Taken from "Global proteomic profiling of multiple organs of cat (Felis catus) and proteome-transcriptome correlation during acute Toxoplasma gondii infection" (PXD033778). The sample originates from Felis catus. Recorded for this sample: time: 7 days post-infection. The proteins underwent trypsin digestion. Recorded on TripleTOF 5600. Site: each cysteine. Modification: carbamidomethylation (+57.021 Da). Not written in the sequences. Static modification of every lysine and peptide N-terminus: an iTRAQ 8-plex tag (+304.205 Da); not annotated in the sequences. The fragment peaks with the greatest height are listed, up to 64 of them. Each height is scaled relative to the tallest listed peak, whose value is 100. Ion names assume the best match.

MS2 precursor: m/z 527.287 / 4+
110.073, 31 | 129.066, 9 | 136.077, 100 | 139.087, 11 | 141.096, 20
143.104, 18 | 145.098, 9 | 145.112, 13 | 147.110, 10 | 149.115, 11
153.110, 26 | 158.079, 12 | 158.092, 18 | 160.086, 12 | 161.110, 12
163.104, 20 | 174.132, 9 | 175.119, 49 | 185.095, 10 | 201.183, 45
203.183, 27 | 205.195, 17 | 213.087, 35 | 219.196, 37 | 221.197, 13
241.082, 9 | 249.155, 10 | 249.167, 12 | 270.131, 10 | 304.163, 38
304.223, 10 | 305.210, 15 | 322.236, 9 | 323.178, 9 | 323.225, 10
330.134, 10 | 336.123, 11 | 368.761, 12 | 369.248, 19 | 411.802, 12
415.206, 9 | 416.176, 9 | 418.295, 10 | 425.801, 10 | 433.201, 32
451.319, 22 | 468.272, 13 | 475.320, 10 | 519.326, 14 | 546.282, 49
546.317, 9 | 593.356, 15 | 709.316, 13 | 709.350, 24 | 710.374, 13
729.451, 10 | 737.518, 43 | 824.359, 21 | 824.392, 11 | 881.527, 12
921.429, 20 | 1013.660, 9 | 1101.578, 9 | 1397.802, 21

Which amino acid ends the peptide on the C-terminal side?
R, that is, arginine.

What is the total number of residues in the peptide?
It has 12 residues.

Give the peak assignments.
imm(Y)	136.077
y1-NH3	158.092
y1	175.119
y2	304.163
cleaved tag	305.210
y3-NH3	416.176
b2^2	425.801
y3	433.201
y4	546.282
b5^2	593.356
y5	709.350
b1	737.518
y6	824.392
y7	921.429
b3	1013.660
b7	1397.802

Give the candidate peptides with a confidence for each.
KLYGDPDYLEER, probability 0.99

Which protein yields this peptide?
CTP synthase (CTPS1, A0ABI8AII8), residues 515 to 526.

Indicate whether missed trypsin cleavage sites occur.
1; cleavage was missed after K1.

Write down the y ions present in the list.
y1, y2, y3, y4, y5, y6 and y7.